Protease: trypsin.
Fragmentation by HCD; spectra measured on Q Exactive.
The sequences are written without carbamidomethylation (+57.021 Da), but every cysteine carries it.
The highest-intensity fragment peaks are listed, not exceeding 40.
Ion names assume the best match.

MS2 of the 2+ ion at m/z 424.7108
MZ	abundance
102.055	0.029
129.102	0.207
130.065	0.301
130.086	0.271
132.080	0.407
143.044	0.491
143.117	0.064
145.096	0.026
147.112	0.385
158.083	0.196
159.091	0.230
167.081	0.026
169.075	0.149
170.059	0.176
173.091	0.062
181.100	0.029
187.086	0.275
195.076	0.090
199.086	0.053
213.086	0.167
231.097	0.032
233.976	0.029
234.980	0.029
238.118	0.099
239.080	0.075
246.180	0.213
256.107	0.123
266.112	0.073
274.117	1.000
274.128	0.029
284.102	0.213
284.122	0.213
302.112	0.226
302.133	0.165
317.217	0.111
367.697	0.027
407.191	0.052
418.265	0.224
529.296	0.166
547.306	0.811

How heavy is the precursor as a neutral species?
A neutral mass of 847.407 Da follows from (m/z − 1.00728) × 2.

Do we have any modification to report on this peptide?
No.

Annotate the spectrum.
{"y1 +K": 147.112, "y2 +V": 246.180, "y3 +A": 317.217, "y4 +T": 418.265, "y5 +E": 547.306, "b2 +DW": 302.112, "y1-H2O": 129.102, "y1-NH3": 130.086, "y5-H2O": 529.296, "b2-H2O": 284.102, "a2": 274.117, "int. TA-CO": 145.096, "int. TA": 173.091, "int. ET-H2O": 213.086, "int. ET": 231.097, "int. ETA-H2O": 284.122, "int. ETA": 302.133, "immonium E": 102.055, "immonium W": 159.091}

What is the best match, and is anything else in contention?
DWETAVK
Certainty: firm